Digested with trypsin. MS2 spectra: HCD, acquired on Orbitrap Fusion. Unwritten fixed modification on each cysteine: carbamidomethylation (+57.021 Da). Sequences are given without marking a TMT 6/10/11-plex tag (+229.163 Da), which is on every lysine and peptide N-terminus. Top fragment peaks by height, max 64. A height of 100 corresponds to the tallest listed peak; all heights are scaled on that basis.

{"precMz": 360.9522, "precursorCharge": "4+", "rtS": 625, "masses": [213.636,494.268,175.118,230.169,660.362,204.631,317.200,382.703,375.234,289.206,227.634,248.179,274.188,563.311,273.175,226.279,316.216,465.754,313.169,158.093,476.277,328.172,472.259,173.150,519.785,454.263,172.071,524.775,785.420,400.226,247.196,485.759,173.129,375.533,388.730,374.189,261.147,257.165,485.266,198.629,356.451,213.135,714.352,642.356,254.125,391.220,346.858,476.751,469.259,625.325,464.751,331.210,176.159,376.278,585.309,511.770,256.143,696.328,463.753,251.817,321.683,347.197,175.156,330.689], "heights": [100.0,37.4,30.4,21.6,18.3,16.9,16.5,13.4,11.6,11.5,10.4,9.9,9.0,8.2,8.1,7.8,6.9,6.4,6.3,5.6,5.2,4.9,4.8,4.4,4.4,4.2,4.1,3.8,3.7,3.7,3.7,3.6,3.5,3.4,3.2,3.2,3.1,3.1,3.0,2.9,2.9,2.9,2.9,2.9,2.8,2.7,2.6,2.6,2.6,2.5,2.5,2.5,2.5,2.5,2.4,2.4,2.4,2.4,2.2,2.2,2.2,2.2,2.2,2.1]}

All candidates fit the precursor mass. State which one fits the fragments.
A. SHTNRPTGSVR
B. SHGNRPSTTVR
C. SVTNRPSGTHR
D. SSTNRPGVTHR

It is B, SHGNRPSTTVR. Totals of matched b and y ions: 7 for A, 18 for B, 3 for C and 3 for D.

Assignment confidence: firm
Ion assignments: 158.093 (y_1-NH3+) | 172.071 (int(GN)) | 175.118 (y_1+) | 227.634 (b_2++) | 230.169 (tag ion) | 256.143 (b_3++) | 257.165 (y_2-NH3+) | 261.147 (b_5+++) | 274.188 (y_2+) | 289.206 (a_1+) | 313.169 (b_4++) | 317.200 (b_1+) | 321.683 (y_6-H2O++) | 328.172 (int(GNR)) | 330.689 (y_6++) | 356.451 (prec-H2O++++) | 375.234 (y_3+) | 375.533 (y_10+++) | 382.703 (b_5-NH3++) | 391.220 (b_5++) | 400.226 (y_7-NH3++) | 454.263 (b_2+) | 465.754 (y_8++) | 476.277 (y_4+) | 485.266 (y_9-H2O++) | 485.759 (y_9-NH3++) | 494.268 (y_9++) | 524.775 (b_8-H2O++) | 563.311 (y_5+) | 625.325 (b_4+) | 642.356 (y_6-H2O+) | 660.362 (y_6+)